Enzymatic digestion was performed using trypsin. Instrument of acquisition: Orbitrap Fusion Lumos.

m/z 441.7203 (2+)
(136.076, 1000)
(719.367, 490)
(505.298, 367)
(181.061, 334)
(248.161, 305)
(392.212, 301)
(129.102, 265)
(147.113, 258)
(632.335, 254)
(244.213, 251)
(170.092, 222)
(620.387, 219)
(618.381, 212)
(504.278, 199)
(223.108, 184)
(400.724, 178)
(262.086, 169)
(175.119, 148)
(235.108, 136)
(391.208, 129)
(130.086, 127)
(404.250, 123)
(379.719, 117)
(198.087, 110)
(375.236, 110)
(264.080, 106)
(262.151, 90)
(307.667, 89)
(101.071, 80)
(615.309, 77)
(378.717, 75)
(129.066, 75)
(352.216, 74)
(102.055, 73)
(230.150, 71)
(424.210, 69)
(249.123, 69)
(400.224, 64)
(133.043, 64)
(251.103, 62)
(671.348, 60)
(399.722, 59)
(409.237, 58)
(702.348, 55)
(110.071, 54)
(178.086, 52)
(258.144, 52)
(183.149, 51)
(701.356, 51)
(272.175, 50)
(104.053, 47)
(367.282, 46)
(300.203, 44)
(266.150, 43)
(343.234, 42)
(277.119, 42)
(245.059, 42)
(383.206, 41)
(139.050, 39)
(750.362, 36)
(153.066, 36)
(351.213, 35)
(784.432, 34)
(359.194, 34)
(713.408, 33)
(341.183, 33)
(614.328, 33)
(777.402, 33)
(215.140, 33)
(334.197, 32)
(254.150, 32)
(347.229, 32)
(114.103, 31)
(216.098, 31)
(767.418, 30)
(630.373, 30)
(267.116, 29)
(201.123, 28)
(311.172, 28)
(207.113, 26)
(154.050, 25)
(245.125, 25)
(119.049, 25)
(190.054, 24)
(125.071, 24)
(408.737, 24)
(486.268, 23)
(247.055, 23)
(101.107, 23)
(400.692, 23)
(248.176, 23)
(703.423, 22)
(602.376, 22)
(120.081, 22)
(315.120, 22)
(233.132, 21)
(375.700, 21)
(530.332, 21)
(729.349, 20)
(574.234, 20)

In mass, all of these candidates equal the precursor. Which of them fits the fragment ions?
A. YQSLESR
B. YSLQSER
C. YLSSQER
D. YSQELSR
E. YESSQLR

Answer D: YSQELSR.

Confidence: 0.99
Interpreted peaks:
| m/z | ion |
|---|---|
| 101.071 | Imm-Q |
| 102.055 | Imm-E |
| 136.076 | Imm-Y |
| 175.119 | y1 |
| 223.108 | a2 |
| 245.125 | y2-NH3 |
| 251.103 | b2 |
| 262.151 | y2 |
| 307.667 | y5-H2O++ |
| 375.236 | y3 |
| 486.268 | y4-H2O |
| 504.278 | y4 |
| 614.328 | y5-H2O |
| 615.309 | y5-NH3 |
| 632.335 | y5 |
| 701.356 | y6-H2O |
| 702.348 | y6-NH3 |
| 719.367 | y6 |
Further peaks fit a co-eluting peptide: NM[Oxidation]ITGVTK/2 at m/z 440.23, with y1 147.113, y2 248.161, b2 262.086, y3 347.229, y4 404.250, y5 505.298, y6 618.381